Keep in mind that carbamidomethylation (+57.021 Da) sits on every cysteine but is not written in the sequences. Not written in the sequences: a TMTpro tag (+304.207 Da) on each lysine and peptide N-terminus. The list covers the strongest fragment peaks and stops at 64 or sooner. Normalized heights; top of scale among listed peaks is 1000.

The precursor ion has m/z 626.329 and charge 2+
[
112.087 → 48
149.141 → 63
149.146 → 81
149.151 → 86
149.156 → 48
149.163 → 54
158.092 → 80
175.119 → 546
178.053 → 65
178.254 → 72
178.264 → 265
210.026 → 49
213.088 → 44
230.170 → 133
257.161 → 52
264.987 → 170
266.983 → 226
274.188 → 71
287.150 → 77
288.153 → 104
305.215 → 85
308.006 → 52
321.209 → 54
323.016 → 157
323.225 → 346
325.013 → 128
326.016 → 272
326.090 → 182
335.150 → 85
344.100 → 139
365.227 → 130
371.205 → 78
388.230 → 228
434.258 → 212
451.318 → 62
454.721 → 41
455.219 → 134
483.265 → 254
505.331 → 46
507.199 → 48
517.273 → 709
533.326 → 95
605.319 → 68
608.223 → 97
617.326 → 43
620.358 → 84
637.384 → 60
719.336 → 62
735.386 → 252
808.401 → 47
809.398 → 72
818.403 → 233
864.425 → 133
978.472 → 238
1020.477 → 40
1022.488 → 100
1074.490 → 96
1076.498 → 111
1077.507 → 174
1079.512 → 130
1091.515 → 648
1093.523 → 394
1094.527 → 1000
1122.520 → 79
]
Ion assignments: immonium R-NH3 (112.087); y(1)-NH3 (158.092); y(1) (175.119); y(2)-NH3 (257.161); y(2) (274.188); tag ion (305.215); y(3)-NH3 (371.205); y(3) (388.230); b(1) (434.258); a(2) (505.331); y(4) (517.273); b(2) (533.326); parent-H2O^2+ (617.326); b(3) (620.358); y(6) (719.336); b(4) (735.386); y(7) (818.403); b(5) (864.425); b(6) (978.472)
Matches:
1. EVSDENVR: very strong, 99%
PTMs: only the fixed ones
Bonds covered: 7 of 7
From protein: Myosin-binding protein C, cardiac-type (Mybpc3, O70468)
Protein positions: 563-570
Stretches of unproven order: none

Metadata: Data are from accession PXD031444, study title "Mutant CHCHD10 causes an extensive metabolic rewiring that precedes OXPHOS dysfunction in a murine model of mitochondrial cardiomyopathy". Origin (species): Mus musculus. Sample details: material: heart. Protease: trypsin. MS instrument: Orbitrap Fusion Lumos | fragmentation: HCD.